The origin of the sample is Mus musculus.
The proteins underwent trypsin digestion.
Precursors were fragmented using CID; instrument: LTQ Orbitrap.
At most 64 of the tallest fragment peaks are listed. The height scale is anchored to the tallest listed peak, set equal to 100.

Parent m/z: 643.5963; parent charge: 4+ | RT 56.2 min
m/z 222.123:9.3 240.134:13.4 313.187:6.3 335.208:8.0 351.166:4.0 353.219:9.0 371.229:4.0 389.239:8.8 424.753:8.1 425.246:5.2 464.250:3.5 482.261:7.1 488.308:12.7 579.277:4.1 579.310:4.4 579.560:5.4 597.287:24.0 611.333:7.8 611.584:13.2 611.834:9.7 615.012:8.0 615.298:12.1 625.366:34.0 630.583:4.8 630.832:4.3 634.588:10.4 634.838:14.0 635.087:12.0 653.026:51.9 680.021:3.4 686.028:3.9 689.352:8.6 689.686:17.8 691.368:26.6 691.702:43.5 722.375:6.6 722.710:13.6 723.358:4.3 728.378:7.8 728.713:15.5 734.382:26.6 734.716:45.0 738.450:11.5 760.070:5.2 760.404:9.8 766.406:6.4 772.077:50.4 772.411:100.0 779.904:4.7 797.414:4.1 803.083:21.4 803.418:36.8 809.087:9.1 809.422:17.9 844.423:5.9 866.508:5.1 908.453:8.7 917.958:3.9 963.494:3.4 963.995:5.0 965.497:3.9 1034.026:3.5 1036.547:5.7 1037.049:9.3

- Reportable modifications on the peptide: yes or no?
  Nope.

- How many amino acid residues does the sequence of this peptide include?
  21 residues in total.

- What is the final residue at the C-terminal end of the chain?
  Lysine, K.

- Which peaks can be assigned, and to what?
    240.13 b2-H2O
  313.19 y5^2
  353.22 b3-H2O
  371.23 b3
  389.24 y3
  424.75 y7-H2O^2
  425.25 y7-NH3^2
  482.26 b4-H2O
  488.31 y4
  579.31 y19^4
  579.56 y19^4 M+1
  597.29 b5-H2O
  611.33 y20^4
  611.58 y20^4 M+1
  611.83 y20^4 M+2
  615.01 y15^3
  615.30 b5
  625.37 y5
  653.03 y16^3
  691.37 y17^3
  691.70 y17^3 M+1
  723.36 b12-H2O^2
  728.38 b18^3
  728.71 b18^3 M+1
  734.38 y18^3
  734.72 y18^3 M+1
  738.45 y6
  772.08 y19^3
  772.41 y19^3 M+1
  779.90 b13-H2O^2
  809.09 b20^3
  809.42 b20^3 M+1
  844.42 b14-H2O^2
  866.51 y7
  908.45 b15-H2O^2
  965.50 b16-NH3^2
  1034.03 b17-NH3^2
  1036.55 y17^2
  1037.05 y17^2 M+1

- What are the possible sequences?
  EKIEDNGNFRLFLEQIHVLEK
Estimated confidence: confident, 99%